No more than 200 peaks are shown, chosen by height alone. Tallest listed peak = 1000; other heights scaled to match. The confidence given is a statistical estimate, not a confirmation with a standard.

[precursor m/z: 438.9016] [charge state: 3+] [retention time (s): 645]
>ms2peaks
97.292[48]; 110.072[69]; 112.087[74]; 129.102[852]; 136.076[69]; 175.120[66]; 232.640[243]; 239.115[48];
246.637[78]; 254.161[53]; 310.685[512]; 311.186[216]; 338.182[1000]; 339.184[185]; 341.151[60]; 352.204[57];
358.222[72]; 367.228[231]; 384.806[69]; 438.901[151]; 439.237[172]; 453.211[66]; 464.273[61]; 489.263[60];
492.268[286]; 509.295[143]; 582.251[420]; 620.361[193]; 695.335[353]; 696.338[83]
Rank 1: PRTHKIEDYR
Estimated confidence: 0.99
Theoretical neutral mass: 1313.6840 Da
Matched intensity: 75%
Bonds covered: 7 of 9
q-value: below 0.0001
Protein: Elongation factor G (fusA, B8H414)
Position in protein: 2-11
Protein's organism: Caulobacter vibrioides
Neutral mass: 1313.683 Da
Stretches of unproven order: P1-R2, T3-H4
Matched peaks: y1 +R 175.120, y2 +Y 338.182, y3 +D 453.211, y4 +E 582.251, y5 +I 695.335, b2 +PR 254.161, b4 +TH 492.268, b4(2+) 246.637, b5 +K 620.361, b5(2+) 310.685, b6(2+) +I 367.228, b8(2+) +ED 489.263, b6-H2O(2+) 358.222, a4 464.273, parent(3+) 438.901, internal TH 239.115, immonium H 110.072, immonium R-NH3 112.087, immonium Y 136.076, b5(2+) 13C 311.186, y2 13C 339.184, parent(3+) 13C 439.237, y5 13C 696.338

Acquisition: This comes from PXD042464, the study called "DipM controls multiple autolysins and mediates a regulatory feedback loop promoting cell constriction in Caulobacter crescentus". Origin (species): Caulobacter vibrioides. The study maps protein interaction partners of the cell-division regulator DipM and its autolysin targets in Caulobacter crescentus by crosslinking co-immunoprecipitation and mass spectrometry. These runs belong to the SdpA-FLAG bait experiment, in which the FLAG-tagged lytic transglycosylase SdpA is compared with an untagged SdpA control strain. Conditions of this sample: strain: NA1000 derivative; material: cells; extract: anti-FLAG co-immunoprecipitation after formaldehyde crosslinking. The protease here was trypsin. Fragmentation by HCD; spectra measured on Q Exactive Plus.